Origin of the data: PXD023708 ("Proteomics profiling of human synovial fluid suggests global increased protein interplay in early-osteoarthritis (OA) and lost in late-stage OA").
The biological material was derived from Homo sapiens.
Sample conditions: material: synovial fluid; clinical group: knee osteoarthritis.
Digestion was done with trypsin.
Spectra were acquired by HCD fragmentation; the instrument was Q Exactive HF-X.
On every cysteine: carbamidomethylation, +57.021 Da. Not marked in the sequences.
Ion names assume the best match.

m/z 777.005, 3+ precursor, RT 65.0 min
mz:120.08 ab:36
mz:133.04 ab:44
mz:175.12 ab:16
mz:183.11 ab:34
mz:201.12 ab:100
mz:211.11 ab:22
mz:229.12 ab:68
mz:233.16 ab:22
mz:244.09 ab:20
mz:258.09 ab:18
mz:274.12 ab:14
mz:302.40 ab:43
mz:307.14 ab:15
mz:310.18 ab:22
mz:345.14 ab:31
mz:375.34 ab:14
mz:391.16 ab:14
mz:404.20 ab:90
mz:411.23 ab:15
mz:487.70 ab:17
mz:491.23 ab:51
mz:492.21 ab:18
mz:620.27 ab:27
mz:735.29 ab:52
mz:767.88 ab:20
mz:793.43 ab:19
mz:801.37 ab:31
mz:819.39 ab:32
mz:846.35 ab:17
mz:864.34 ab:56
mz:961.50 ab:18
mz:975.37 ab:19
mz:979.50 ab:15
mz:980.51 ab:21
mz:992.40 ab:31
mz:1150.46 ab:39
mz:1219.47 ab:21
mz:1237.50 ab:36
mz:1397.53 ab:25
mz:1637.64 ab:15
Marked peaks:
y_2 +CK	307.14
y_3 +P	404.20
y_4 +S	491.23
y_5 +E	620.27
y_6 +D	735.29
y_7 +E	864.34
y_8 +Q	992.40
y_10 +GT	1150.46
y_11 +S	1237.50
y_12 +C	1397.53
b_2 +EV	229.12
b_7	819.39
y_8-NH3	975.37
y_8-H2O 2+	487.70
y_11-H2O	1219.47
b_2-H2O	211.11
b_3-H2O	310.18
b_4-H2O	411.23
b_7-H2O	801.37
a_2	201.12
internal DQ	244.09
internal PC	258.09
internal LC	274.12
internal TDQ	345.14
internal DQF	391.16
imm(F)	120.08
imm(C(cam))	133.04
Proposed peptide: EVVTDQFLCSGTQEDESPCK, firm, 99%
Modified residues: only the fixed ones
Elemental formula: C95H149N25O39S2
Explained intensity: 78%
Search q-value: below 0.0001
Source protein: Complement C2 (C2, P06681)
Taxon: Homo sapiens
Stretches of unproven order: E1-V2, V3-F7, G11-T12, C19-K20